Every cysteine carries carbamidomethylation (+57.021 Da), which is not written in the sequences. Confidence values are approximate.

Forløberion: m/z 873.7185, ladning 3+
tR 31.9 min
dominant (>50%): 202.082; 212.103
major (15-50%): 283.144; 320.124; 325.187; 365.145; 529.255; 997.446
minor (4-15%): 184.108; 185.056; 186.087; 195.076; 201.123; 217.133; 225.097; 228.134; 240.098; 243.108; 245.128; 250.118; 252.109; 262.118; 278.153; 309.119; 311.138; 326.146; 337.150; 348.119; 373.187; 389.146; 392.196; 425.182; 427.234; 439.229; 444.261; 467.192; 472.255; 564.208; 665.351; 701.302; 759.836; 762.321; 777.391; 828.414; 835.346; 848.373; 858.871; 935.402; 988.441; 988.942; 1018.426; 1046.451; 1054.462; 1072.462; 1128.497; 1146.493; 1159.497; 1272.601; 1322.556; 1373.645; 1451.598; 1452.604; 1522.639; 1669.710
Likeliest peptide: SNYFNPNLFAEYSHSFGDHNMK
Est. probability: 99%
Mods: none
Molecular formula: C118H159N31O36S
Calculated mass: 2618.1285 Da
Error: +2.0 ppm
Share of listed intensity explained: 74%
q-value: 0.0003
Order not shown by the fragments: S1-N2, P6-L8, M21-K22
Marked peaks:
- int. NP-CO, 184.11
- b2-NH3, 185.06
- b2, 202.08
- int. NP, 212.10
- int. SH, 225.10
- int. NL, 228.13
- int. HN, 252.11
- int. FN, 262.12
- y2, 278.15
- int. YF-CO, 283.14
- int. YF, 311.14
- int. FGD, 320.12
- int. PNL, 325.19
- int. NPN, 326.15
- a3, 337.15
- b3-NH3, 348.12
- b3, 365.15
- y3, 392.20
- int. NYF, 425.18
- int. NPNL, 439.23
- int. PNLF, 472.26
- y4, 529.26
- y6, 701.30
- y7, 848.37
- y8, 935.40
- b17++, 988.44
- y17-NH3++, 988.94
- y17++, 997.45
- y18++, 1054.46
- y9, 1072.46
- y10, 1159.50
- y11, 1322.56
- y12, 1451.60
- y12 iso1, 1452.60
- y13, 1522.64
- y14, 1669.71

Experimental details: Proteins were subjected to digestion with trypsin. Fragmentation was carried out by HCD, with Q Exactive as the instrument.